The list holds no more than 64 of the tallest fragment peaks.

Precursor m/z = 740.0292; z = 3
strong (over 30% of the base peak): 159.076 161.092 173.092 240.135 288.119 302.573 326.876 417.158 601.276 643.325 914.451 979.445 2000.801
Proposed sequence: SAEEKPAEEKATEEKAVETAA
Estimated confidence: 0.90
Elemental formula: C92H152N24O39; Precursor error: +0.4 ppm; Intensity explained: 50%; Bonds covered: 5 of 20; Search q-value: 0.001; Protein: PWWP domain-containing protein (ASPBRDRAFT_30009, A0A1L9UIT6); Species: Aspergillus brasiliensis
Identified fragments: 161.092 = y2; 159.076 = b2; 288.119 = b3; 417.158 = b4; 914.451 = b17++; 173.092 = int. AT

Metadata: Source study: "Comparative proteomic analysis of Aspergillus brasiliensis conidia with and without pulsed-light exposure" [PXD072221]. The material is from Aspergillus brasiliensis CBS 101740. Conditions of this sample: strain: CBS 101740; material: conidia; treatment: untreated control; dose: 0 J/cm2. Cleavage enzyme: trypsin. MS used: Q Exactive HF.